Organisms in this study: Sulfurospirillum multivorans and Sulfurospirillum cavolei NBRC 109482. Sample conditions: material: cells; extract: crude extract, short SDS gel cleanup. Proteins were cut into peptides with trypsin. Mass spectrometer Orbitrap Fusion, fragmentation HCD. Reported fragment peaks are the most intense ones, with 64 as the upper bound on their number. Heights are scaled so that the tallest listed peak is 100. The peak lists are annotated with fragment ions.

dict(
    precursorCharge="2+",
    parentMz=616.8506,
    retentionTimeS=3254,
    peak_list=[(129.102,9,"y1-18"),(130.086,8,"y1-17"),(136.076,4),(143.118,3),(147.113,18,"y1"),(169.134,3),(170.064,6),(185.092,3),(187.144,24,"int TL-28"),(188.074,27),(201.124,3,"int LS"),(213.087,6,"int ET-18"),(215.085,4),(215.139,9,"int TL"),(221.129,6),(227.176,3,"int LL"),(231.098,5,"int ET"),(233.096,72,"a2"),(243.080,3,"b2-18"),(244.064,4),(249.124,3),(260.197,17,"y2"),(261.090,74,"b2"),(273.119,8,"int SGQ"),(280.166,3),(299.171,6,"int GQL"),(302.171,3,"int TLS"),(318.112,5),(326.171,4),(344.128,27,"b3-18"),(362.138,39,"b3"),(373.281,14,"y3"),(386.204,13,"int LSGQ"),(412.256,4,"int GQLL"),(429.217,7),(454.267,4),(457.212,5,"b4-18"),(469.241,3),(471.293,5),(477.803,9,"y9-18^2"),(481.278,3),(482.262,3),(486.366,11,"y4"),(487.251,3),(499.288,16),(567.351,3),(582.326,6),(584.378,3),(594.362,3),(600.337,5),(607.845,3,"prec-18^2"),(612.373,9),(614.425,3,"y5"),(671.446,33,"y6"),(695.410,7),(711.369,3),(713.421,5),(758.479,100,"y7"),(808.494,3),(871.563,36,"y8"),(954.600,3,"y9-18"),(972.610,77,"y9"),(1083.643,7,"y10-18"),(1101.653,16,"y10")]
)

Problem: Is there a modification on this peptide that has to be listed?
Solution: No, none to report.

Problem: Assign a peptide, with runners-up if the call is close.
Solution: METLSGQLLLK
Chance of being right: 0.99
Other contenders: nothing close

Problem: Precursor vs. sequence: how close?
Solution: Error in ppm: +1.7 (calculated m/z 616.8496).

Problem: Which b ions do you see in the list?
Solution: b2 and b3.

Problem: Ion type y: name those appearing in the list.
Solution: y1, y2, y3, y4, y5, y6, y7, y8, y9 and y10.

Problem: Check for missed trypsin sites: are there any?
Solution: None were missed.